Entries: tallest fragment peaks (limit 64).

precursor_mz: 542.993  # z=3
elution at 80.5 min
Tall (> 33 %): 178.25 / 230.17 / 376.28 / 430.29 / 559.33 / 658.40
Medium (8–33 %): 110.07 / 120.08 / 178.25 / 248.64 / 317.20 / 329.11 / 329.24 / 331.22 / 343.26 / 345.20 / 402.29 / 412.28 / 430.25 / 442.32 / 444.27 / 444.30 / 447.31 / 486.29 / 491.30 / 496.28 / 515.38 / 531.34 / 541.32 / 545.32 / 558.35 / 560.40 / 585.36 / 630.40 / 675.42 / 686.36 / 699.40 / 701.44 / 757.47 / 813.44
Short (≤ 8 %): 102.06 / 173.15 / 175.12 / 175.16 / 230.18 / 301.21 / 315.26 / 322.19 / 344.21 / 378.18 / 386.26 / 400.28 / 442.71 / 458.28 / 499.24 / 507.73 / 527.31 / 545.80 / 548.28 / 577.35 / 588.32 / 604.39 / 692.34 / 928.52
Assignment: (+229.16)-AGAGVNNIPLDK(+229.16)
Confidence: 90%
Modifications: a TMT 6/10/11-plex tag on the N-terminus and a TMT 6/10/11-plex tag on K12 | Elemental formula: C66[13C]8H125N17[15N]2O21 | Theoretical neutral mass: 1625.9507 Da | Share of listed intensity explained: 22% | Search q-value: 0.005 | Measured neutral mass: 1625.957 Da | Order not fixed by the main ion series: G2-G4
Peak identities: 376.28 y1, 491.30 y2, 604.39 y3, 701.44 y4, 301.21 b1, 486.29 b4, 585.36 b5, 699.40 b6, 813.44 b7, 230.17 intact tag

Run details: The sample under study is from Desulfitobacterium hafniense DCB-2. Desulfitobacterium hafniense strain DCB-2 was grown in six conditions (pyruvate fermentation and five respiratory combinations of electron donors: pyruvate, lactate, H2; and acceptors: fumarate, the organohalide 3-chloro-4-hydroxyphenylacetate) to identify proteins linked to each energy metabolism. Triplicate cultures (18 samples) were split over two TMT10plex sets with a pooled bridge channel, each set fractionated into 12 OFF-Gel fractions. Conditions of this sample: strain: DCB-2; material: cells; extract: OFF-Gel peptide fraction; fraction: 03. Digest: trypsin. The instrument was Orbitrap Fusion Lumos, and the fragmentation method was HCD.